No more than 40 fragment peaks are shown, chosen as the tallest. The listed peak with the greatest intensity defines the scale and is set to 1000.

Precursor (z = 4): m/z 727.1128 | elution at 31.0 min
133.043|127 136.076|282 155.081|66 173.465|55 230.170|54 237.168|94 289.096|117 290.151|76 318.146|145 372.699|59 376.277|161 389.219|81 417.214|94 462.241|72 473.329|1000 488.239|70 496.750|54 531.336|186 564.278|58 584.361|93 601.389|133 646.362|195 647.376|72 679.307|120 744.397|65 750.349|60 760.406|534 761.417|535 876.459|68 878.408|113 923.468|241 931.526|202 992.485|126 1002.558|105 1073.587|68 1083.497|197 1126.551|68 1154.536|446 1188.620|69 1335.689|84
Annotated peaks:
133.043	immonium C(cam)
136.076	immonium Y
155.081	internal PG
230.170	intact tag
237.168	y2²⁺
289.096	internal C[Carbamidomethyl]Q
318.146	internal PGY
372.699	y4-NH3²⁺
376.277	y1
417.214	internal PGYV
473.329	y2
531.336	b3
564.278	internal PGYVF
584.361	y3-NH3
601.389	y3
646.362	b4
679.307	internal PGYVFD
744.397	y4-NH3
760.406	b5
761.417	y4
876.459	y14²⁺
923.468	b6
931.526	y6
1002.558	y7
1073.587	y8
1083.497	b7
1154.536	b8
1188.620	y9
1335.689	y10
Candidate: [TMT6plex]-TSLN[Deamidated]NYC[Carbamidomethyl]APGYVFDAAGIC[Carbamidomethyl]QPK[TMT6plex]
Confidence: high, 95%
Molecular formula: C123[13C]8H199N29[15N]2O39S2; Calculated mass: 2904.4192 Da; Precursor error: +1.0 ppm

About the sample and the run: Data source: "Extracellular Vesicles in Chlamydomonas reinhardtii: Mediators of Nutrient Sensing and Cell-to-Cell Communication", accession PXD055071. Derived from Chlamydomonas reinhardtii. Conditions of this sample: material: extracellular vesicles from culture medium. The peptides come from proteins digested with trypsin. Recorded with HCD fragmentation (instrument: Orbitrap Fusion).